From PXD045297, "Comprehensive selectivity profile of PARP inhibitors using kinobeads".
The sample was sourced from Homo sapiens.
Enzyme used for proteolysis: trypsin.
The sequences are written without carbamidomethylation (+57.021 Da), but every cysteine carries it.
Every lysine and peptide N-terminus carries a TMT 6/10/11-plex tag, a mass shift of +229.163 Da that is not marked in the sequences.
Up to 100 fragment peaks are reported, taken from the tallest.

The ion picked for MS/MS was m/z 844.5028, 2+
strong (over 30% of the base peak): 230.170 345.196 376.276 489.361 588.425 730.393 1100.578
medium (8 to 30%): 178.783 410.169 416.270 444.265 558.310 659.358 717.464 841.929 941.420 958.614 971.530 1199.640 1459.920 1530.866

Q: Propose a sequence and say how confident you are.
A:
1. DVNTALQEVLK | 99%

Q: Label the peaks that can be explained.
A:
230.170: intact tag
345.196: b1
376.276: y1
416.270: a2
444.265: b2
489.361: y2
558.310: b3
588.425: y3
659.358: b4
717.464: y4
730.393: b5
958.614: y6
971.530: b7
1100.578: b8
1199.640: b9

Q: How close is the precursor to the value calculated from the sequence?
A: We calculate m/z 844.5034, so the error is -0.7 ppm.

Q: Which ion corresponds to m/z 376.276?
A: Identity of m/z 376.276: y1 - the last residue (K), charge 1+.

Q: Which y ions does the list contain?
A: y1, y2, y3, y4 and y6.

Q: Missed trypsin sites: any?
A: None.